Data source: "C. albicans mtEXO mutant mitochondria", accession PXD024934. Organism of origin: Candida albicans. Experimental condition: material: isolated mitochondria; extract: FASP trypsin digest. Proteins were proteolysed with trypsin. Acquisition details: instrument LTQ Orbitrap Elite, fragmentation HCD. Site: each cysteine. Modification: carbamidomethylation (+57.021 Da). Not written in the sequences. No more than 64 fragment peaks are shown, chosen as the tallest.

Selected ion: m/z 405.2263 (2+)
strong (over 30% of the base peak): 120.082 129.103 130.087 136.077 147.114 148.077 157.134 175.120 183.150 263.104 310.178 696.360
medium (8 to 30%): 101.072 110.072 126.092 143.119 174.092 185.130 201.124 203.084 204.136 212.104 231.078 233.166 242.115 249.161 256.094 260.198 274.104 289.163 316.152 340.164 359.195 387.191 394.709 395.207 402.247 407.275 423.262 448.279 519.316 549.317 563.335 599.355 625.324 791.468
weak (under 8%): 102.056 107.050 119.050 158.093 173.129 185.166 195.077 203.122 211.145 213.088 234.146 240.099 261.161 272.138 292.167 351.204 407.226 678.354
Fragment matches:
m/z 129.10: y1-H2O
m/z 130.09: y1-NH3
m/z 136.08: immonium Y
m/z 147.11: y1
m/z 157.13: a2
m/z 185.13: b2
m/z 256.09: internal ASD-H2O
m/z 274.10: internal ASD
m/z 292.17: y2-H2O
m/z 310.18: y2
m/z 316.15: internal SDI
m/z 359.20: a4
m/z 387.19: b4
m/z 423.26: y3
m/z 625.32: y5
m/z 678.35: y6-H2O
m/z 696.36: y6
Ranking:
1. LASDIYK [99%]
Modifications: none | Molecular formula: C37H60N8O12 | Bond coverage: 5 of 6 | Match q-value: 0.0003 | Order not shown by the fragments: S3-D4